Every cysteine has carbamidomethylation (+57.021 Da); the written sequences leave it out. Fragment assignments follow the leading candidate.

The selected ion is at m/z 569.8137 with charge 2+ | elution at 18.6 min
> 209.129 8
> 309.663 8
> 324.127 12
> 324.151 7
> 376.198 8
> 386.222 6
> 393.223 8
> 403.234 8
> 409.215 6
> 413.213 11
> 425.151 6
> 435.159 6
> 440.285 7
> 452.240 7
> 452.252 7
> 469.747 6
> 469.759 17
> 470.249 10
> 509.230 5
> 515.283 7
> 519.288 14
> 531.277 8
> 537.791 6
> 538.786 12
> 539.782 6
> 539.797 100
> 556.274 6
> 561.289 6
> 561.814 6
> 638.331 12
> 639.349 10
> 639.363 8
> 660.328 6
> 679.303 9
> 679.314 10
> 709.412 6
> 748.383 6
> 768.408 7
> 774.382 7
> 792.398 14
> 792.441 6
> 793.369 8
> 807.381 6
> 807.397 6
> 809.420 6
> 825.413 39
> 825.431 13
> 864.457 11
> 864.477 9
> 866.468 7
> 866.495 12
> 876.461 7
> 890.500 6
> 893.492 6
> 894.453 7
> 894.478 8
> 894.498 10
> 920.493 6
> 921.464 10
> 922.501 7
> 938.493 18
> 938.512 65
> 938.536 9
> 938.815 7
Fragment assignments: no assignments
Candidate sequences: unknown
Neutral mass: 1137.613 Da

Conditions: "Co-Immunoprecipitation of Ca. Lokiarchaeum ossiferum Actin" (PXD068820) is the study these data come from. In terms of species, the sample is from Candidatus Lokiarchaeum ossiferum. Sample details: material: formaldehyde-crosslinked cell lysate; treatment: anti-Lokiactin antibody pull-down; extract: immunoprecipitation, on-bead digest. Proteolysis was carried out with trypsin. The mass spectrometer used for acquisition was timsTOF HT.